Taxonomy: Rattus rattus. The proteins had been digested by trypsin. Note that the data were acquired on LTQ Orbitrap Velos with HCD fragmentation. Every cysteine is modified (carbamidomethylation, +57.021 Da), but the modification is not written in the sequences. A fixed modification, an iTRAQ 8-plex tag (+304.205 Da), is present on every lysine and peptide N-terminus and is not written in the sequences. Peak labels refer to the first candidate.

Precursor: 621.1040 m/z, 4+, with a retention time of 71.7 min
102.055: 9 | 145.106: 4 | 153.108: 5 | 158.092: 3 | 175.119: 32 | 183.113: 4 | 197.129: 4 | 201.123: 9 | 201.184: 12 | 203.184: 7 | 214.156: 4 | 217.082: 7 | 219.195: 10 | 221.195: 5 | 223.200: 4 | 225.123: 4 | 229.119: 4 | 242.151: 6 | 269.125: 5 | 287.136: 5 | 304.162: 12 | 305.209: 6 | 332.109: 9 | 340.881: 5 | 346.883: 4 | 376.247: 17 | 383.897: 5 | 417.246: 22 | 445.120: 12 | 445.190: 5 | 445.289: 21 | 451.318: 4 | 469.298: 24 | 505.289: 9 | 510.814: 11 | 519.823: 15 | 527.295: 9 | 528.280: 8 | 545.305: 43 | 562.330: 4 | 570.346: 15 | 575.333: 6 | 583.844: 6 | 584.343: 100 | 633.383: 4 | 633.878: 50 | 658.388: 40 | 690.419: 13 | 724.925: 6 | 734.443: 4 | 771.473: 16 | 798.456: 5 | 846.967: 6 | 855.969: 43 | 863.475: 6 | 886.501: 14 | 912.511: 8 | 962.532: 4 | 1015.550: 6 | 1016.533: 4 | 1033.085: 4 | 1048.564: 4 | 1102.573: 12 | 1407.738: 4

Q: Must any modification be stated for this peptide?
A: No reportable modification.

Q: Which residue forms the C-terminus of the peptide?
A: R, that is, arginine.

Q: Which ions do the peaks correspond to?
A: y1 at 175.119, y2 at 304.162, y3 at 417.246, y4 at 545.305, y5 at 658.388, y6 at 771.473, y7 at 886.501, y8 at 1015.550, y9 at 1102.573, b1 at 376.247, b2 at 505.289, b3++ at 469.298, b4++ at 519.823, b5++ at 584.343, b6++ at 633.878, b7++ at 690.419, b9++ at 798.456, b10++ at 855.969, b11++ at 912.511, b13++ at 1033.085, y1-NH3 at 158.092, y2-NH3 at 287.136, y4-H2O at 527.295, y4-NH3 at 528.280, b4-H2O++ at 510.814, b5-H2O++ at 575.333, b8-H2O++ at 724.925, b10-H2O++ at 846.967, LS-H2O internal at 183.113, LS internal at 201.123, LQ-CO internal at 214.156, SE internal at 217.082, EV internal at 229.119, LQ internal at 242.151, SED internal at 332.109, LSED internal at 445.190, immonium E at 102.055, whole tag at 305.209

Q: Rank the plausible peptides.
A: AEKTEVLSEDLLQIER, 99%

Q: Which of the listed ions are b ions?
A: b1, b2, b3, b4, b5, b6, b7, b9, b10, b11 and b13.